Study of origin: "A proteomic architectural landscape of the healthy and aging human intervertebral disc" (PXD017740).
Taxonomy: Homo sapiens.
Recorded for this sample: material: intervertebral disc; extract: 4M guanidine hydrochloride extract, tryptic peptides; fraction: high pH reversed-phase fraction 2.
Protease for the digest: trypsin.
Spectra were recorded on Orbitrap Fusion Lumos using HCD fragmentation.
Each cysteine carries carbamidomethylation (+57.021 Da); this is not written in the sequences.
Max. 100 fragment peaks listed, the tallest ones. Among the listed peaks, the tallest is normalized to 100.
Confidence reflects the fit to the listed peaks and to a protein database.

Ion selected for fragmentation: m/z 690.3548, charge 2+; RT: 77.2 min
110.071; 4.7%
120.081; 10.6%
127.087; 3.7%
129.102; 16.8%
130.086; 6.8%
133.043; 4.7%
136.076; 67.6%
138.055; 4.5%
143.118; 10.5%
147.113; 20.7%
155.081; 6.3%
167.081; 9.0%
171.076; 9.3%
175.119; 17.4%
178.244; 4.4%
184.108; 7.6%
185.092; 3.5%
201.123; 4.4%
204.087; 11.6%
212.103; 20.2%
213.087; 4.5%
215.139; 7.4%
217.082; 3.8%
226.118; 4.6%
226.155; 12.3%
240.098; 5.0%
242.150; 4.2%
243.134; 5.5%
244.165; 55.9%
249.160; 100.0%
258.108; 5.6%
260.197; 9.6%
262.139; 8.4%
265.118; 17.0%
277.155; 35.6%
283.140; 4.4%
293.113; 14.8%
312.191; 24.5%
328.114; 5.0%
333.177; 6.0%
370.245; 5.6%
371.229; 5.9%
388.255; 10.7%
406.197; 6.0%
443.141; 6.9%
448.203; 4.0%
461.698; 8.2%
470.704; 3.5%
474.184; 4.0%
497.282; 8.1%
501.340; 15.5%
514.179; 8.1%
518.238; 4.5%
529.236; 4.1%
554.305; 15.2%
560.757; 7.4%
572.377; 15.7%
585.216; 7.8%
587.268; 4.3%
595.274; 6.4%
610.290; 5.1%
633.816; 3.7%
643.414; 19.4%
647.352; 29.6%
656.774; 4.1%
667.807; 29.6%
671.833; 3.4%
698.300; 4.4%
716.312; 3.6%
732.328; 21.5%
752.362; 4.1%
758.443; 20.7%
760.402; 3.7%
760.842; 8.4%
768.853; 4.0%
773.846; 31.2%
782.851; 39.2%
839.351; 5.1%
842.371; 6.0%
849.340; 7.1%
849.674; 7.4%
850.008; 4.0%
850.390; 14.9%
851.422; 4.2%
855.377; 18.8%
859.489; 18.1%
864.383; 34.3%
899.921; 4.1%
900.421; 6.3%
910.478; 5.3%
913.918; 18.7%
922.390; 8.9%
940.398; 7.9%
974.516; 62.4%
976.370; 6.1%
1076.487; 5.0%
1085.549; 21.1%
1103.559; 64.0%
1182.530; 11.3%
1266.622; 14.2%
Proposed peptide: IYEDTDAALQLK [99%]
Intensity explained: 41% | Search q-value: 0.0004 | Organism: Homo sapiens | Precursor neutral mass: 1378.695 Da
Peak annotations: y1-H2O (129.102); y1-NH3 (130.086); Imm-Y (136.076); y1 (147.113); a2 (249.160); internal-DAA (258.108); y2 (260.197); b2 (277.155); y3-H2O (370.245); y3-NH3 (371.229); y3 (388.255); b3 (406.197); y4 (501.340); y5 (572.377); y11++ (633.816); y6 (643.414); y7 (758.443); y8 (859.489); y9 (974.516); y10-H2O (1085.549); y10 (1103.559); y11 (1266.622)